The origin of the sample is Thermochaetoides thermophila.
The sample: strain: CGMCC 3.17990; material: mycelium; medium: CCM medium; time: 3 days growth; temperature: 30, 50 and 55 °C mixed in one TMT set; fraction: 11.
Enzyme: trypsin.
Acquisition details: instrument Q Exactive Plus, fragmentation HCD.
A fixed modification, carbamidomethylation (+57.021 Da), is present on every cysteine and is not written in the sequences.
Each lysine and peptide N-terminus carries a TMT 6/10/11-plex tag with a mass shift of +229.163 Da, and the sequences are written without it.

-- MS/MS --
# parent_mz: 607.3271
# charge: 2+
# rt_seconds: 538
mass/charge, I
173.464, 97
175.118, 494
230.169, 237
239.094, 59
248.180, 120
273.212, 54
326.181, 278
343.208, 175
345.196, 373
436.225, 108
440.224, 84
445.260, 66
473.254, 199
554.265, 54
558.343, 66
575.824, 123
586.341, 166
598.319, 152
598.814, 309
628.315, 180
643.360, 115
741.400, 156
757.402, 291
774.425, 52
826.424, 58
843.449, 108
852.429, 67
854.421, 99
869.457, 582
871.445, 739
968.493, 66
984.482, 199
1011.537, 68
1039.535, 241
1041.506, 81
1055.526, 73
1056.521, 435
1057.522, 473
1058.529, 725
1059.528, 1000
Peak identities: 175.118 is y1, 343.208 is y3, 628.315 is y6, 741.400 is y7, 869.457 is y8, 345.196 is b1, 473.254 is b2, 586.341 is b3, 643.360 is b4, 757.402 is b5, 871.445 is b6, 968.493 is b7, 1039.535 is b8, 326.181 is y3-NH3, 440.224 is y4-NH3, 554.265 is y5-NH3, 852.429 is y8-NH3, 854.421 is b6-NH3, 445.260 is a2, 558.343 is a3, 843.449 is a6, 1011.537 is a8, 598.319 is parent-H2O^2, 598.814 is parent-NH3^2, 230.169 is tag ion
Matches: {"DQLGNNPAR": 0.99}
Modified residues: only the fixed ones; Molecular formula: C47[13C]4H85N16[15N]O17; Theoretical neutral mass: 1212.6414 Da; Intensity explained: 59%; Bond coverage: 8 of 8; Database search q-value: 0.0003; Observed mass: 1212.640 Da; Residues the ladder does not order: none